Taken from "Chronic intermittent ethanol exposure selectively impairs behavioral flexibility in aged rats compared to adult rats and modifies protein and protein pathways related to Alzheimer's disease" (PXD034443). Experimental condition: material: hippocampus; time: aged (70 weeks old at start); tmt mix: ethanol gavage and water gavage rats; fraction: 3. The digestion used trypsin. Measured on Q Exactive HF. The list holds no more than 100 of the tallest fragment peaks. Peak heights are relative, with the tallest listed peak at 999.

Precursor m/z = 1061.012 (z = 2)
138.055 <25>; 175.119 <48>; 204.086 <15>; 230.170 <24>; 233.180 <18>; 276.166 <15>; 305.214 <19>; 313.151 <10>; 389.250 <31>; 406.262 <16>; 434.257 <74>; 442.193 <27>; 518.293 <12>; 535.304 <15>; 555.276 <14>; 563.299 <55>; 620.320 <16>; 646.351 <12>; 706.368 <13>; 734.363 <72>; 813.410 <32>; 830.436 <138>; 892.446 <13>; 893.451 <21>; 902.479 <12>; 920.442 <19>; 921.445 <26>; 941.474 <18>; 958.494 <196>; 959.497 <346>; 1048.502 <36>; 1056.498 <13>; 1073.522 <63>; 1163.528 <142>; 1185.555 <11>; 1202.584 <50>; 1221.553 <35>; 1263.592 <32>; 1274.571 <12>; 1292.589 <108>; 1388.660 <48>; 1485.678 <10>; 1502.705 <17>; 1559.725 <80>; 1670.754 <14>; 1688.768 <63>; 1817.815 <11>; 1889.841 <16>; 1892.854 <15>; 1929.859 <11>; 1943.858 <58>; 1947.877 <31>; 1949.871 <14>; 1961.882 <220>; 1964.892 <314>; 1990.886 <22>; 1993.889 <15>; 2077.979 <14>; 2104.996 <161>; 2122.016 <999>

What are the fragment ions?
175.119 y1+, 276.166 y2+, 389.250 y3+, 518.293 y4+, 646.351 y5+, 830.436 y7+, 958.494 y9+, 1073.522 y10+, 434.257 b1+, 563.299 b2+, 620.320 b3+, 734.363 b4+, 920.442 b5+, 1048.502 b6+, 1163.528 b7+, 813.410 y7-NH3+, 941.474 y9-NH3+, 1056.498 y10-NH3+, 1274.571 b9-NH3+, 406.262 a1+, 535.304 a2+, 706.368 a4+, 892.446 a5+, 313.151 int. PSQ, 442.193 int. PSQE, 555.276 int. PSQEI, 305.214 cleaved tag

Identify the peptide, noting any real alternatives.
(tmtpro)-EEGNWQDGAPSQEITR
ID confidence: almost certain, 99%

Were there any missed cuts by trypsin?
No missed cleavages.

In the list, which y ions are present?
y1, y2, y3, y4, y5, y7, y9 and y10.